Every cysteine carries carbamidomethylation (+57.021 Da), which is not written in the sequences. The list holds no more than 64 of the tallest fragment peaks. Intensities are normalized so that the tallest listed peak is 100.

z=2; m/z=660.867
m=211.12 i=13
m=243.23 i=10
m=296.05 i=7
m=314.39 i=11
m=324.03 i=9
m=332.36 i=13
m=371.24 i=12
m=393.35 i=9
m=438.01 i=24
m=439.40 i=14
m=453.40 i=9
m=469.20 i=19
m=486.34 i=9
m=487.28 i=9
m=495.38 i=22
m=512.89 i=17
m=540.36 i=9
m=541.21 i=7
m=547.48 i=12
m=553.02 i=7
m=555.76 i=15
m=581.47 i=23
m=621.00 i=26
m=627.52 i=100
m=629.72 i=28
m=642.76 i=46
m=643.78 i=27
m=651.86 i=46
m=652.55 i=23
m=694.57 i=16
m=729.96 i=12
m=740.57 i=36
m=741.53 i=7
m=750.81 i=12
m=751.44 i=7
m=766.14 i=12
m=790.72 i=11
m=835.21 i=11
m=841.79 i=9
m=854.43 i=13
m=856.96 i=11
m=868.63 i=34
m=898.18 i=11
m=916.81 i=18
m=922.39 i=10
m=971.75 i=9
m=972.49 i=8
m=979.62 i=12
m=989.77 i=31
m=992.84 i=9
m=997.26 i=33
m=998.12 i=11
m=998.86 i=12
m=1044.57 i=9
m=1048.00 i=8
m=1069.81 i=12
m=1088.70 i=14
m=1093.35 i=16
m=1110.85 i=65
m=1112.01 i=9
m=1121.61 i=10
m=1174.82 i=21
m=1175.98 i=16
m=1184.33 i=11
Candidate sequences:
#1 [Delta:H(2)C(2)]-AILEQISAHGQK (confidence 80%)
Labelled peaks: 332.36 y3, 540.36 y5, 627.52 y6, 740.57 y7, 868.63 y8, 1110.85 y10, 453.40 b4, 581.47 b5, 694.57 b6, 989.77 b9, 1174.82 b11, 979.62 y9-H2O, 971.75 b9-H2O, 314.39 y6++ or y3-H2O, 651.86 precursor-H2O++, 741.53 y7 13C, 1112.01 y10 13C, 1175.98 b11 13C

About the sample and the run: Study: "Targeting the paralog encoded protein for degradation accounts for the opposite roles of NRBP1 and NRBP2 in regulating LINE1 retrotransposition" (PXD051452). Biological source: Homo sapiens. Experimental condition: strain: MCF-7; material: cells; extract: immunoprecipitate, in-gel trypsin digest. The protein sample was treated with trypsin for digestion. Fragments were measured at unit resolution, so match them within 0.5 m/z.